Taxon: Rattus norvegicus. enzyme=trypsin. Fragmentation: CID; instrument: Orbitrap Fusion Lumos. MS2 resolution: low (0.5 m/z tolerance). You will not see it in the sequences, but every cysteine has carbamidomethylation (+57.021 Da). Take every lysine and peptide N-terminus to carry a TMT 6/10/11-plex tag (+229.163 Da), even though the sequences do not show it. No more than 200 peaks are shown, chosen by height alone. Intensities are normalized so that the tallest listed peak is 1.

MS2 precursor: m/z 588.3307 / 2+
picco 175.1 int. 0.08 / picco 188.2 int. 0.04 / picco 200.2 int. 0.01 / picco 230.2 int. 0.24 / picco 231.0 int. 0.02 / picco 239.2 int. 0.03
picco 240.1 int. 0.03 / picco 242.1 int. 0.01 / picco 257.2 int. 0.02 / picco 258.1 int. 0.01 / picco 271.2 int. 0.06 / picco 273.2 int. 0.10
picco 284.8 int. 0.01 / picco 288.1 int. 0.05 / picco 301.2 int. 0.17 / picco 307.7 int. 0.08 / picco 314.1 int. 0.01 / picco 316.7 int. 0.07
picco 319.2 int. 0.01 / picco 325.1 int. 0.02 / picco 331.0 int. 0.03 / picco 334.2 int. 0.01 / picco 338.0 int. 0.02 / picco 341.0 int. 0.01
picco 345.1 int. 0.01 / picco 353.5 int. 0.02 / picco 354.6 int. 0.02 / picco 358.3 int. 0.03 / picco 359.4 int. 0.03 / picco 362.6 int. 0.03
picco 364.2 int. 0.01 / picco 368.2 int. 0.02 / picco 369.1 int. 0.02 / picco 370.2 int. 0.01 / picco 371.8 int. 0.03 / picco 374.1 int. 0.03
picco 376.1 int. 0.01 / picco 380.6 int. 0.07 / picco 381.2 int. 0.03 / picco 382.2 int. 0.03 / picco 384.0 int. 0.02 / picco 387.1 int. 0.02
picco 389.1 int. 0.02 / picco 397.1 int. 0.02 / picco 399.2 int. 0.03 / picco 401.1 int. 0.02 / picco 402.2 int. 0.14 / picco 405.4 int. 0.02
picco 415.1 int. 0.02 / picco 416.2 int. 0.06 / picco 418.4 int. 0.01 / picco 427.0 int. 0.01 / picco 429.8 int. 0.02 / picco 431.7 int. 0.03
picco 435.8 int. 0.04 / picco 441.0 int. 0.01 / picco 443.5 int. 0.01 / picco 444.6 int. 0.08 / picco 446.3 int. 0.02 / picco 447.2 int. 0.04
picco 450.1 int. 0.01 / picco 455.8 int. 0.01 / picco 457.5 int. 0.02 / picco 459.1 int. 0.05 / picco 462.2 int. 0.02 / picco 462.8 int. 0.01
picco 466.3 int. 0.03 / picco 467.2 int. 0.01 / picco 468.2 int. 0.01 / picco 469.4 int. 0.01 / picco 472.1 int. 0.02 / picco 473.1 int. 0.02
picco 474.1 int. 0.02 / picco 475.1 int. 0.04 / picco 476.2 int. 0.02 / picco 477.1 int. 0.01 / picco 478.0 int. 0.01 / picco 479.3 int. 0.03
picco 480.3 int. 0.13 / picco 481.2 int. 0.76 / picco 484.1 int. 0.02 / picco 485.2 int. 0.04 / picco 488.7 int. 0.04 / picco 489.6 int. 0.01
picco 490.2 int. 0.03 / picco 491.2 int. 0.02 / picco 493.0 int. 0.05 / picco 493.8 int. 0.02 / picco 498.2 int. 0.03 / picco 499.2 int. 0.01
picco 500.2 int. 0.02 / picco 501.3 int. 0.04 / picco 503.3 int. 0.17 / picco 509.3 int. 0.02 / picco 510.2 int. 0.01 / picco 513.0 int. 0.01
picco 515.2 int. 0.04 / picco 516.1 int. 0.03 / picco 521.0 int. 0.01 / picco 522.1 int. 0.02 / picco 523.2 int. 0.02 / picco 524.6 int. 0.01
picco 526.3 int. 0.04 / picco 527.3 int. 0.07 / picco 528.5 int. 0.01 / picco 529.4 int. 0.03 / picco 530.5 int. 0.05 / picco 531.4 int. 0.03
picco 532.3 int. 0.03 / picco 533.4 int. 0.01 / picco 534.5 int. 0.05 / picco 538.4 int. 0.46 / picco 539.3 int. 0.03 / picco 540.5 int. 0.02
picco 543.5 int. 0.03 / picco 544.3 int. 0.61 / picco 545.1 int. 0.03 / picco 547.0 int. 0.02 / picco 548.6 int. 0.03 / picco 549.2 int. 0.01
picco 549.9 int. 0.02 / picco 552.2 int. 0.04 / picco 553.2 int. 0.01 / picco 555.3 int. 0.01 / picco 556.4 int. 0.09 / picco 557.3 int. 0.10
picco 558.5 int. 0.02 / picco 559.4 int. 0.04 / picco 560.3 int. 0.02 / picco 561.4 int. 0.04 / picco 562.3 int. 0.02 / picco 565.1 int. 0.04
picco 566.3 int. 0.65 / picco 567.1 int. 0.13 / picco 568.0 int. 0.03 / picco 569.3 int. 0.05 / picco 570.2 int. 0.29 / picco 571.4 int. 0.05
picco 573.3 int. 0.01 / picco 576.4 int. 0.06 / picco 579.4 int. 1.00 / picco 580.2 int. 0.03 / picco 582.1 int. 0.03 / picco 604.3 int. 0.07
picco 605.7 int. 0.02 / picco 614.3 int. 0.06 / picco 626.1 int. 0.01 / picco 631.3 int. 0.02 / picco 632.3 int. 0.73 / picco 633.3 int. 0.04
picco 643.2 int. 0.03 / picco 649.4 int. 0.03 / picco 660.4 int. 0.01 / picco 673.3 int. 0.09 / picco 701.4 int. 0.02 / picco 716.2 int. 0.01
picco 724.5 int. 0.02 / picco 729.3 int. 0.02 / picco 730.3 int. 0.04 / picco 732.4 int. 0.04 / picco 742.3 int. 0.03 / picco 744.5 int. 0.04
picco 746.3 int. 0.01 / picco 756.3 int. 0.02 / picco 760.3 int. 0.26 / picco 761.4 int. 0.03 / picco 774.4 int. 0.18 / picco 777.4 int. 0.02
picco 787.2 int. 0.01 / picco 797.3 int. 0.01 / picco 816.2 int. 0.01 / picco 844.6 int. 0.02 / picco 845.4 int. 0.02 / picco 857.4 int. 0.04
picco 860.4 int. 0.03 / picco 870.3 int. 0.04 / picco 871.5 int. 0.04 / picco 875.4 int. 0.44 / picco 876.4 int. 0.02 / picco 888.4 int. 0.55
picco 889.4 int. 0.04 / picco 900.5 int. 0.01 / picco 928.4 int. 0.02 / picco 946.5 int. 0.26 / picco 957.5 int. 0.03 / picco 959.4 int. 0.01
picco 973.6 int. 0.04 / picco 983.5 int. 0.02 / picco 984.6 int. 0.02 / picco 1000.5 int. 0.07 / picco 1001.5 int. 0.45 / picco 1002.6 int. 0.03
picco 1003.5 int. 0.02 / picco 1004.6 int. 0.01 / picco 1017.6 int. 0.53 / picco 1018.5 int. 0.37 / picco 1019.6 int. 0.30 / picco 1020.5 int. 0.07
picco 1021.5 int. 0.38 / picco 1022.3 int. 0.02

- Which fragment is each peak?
  y1 +R 175.1
y2 +L 288.1
y3 +Q 416.2
y4 +Q 544.3
y5 +E 673.3
y6 +T 774.4
y7 +T 875.4
b1 +A 301.2
b2 +T 402.2
b3 +T 503.3
b4 +E 632.3
b5 +Q 760.3
b6 +Q 888.4
b7 +L 1001.5
y2-NH3 271.2
y3-NH3 399.2
y4-NH3 527.3
y7-H2O 857.4
b4-H2O 614.3
b5-H2O 742.3
b6-NH3 871.5
a1 273.2
prec-H2O++ 579.4
y4 isotope 545.1
b4 isotope 633.3
b5 isotope 761.4
y7 isotope 876.4
b6 isotope 889.4
b7 isotope 1002.6

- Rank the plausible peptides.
  ATTEQQLR, probability 99%